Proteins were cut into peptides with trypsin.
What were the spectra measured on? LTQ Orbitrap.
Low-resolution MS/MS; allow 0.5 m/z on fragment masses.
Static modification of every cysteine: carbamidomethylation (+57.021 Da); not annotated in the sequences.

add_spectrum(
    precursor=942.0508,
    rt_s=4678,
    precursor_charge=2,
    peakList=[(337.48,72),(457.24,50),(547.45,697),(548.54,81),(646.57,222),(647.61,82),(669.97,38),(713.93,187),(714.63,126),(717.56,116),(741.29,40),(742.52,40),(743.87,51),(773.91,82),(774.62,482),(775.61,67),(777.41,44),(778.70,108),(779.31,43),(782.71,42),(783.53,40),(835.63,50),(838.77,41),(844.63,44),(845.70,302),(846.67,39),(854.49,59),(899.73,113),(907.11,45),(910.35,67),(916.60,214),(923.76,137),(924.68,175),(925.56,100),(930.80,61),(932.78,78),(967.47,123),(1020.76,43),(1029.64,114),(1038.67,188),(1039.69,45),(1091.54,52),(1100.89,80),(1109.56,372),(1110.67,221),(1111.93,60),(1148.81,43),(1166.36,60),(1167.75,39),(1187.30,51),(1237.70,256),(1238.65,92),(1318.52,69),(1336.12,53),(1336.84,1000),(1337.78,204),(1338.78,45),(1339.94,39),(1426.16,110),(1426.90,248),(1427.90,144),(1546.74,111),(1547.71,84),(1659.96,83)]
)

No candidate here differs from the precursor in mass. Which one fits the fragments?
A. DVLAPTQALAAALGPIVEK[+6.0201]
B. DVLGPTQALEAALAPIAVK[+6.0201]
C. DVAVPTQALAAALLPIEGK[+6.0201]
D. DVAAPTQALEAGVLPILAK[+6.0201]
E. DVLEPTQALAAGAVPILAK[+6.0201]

Selected: E, DVLEPTQALAAGAVPILAK[+6.0201]. Number of matched b and y ions: 2 for A, 4 for B, 3 for C, 5 for D and 23 for E.

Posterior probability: 99%
Fragment ions: 337.48 -> y3 | 547.45 -> y5 | 646.57 -> y6 | 717.56 -> y7 | 774.62 -> y8 | 845.70 -> y9 | 916.60 -> y10 | 1029.64 -> y11 | 1100.89 -> y12 | 1426.90 -> y15 | 713.93 -> y15++ | 778.70 -> y16++ | 457.24 -> b4 | 854.49 -> b8 | 967.47 -> b9 | 1038.67 -> b10 | 1109.56 -> b11 | 1237.70 -> b13 | 1336.84 -> b14 | 1546.74 -> b16 | 1659.96 -> b17 | 899.73 -> y10-NH3 | 1020.76 -> b10-H2O | 1091.54 -> b11-H2O | 1148.81 -> b12-H2O | 548.54 -> y5 13C | 647.61 -> y6 13C | 775.61 -> y8 13C | 846.67 -> y9 13C | 1039.69 -> b10 13C | 1110.67 -> b11 13C | 1238.65 -> b13 13C | 1337.78 -> b14 13C | 1427.90 -> y15 13C | 1547.71 -> b16 13C